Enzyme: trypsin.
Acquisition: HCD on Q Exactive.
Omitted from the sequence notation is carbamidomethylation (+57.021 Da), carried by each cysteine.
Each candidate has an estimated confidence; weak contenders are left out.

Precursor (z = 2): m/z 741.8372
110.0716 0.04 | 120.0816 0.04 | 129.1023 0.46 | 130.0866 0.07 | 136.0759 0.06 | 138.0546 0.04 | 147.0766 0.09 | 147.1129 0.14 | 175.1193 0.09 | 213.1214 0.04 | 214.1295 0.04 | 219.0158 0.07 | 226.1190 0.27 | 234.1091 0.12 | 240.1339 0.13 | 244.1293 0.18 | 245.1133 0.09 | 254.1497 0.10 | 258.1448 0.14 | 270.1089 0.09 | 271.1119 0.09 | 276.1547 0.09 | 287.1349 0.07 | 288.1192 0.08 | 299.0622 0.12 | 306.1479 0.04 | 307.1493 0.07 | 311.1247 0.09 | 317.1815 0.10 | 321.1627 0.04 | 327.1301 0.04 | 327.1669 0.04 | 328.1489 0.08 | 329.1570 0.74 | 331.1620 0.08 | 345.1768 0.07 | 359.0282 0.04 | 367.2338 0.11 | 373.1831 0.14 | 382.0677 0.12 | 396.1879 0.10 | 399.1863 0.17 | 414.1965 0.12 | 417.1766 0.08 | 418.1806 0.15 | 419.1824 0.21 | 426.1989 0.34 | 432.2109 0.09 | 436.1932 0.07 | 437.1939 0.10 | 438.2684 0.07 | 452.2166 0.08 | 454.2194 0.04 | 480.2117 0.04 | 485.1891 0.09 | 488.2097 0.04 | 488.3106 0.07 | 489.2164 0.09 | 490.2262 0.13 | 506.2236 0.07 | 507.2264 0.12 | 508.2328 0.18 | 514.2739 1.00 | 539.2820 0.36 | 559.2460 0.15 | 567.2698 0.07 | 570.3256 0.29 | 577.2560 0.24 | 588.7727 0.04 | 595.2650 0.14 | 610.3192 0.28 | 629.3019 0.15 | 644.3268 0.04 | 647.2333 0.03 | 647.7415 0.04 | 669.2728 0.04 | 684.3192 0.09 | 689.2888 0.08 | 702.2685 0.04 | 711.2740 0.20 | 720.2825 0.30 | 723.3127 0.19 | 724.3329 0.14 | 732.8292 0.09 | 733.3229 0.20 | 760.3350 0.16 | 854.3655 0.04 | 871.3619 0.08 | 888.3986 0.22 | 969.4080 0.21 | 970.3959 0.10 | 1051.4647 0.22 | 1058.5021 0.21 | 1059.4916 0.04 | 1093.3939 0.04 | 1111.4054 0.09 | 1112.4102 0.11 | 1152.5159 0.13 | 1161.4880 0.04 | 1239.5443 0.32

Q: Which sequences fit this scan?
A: DKSTYQMDPANGR
Probability: 0.99
Close rivals: none found

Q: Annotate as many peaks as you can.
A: y5 at 514.2739, y3-NH3 at 329.1570, y11 at 1239.5443, b2-H2O at 226.1190, b5-H2O at 577.2560, y9 at 1051.4647, y8 at 888.3986, b7-NH3++ at 419.1824, b8 at 969.4080, precursor-NH3++ at 733.3229, b2 at 244.1293, y7 at 760.3350, y6 at 629.3019, b5 at 595.2650, y10 at 1152.5159, b4-H2O at 414.1965, internal KST at 317.1815, precursor-H2O++ at 732.8292, b4 at 432.2109, y1 at 175.1193, y12++ at 684.3192, b3 at 331.1620, y8-NH3 at 871.3619, y8-NH3++ at 436.1932, imm Y at 136.0759, y6-H2O++ at 306.1479, internal STYQ at 480.2117, b7 at 854.3655, y2-H2O at 214.1295

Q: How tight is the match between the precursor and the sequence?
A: That is an error of +2.0 ppm, since the calculated m/z is 741.8357.

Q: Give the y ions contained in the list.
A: y1, y5, y6, y7, y8, y9, y10, y11 and y12.

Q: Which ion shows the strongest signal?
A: m/z 514.2739 is labelled y5, which refers to the last 5 residues (PANGR), charge 1+.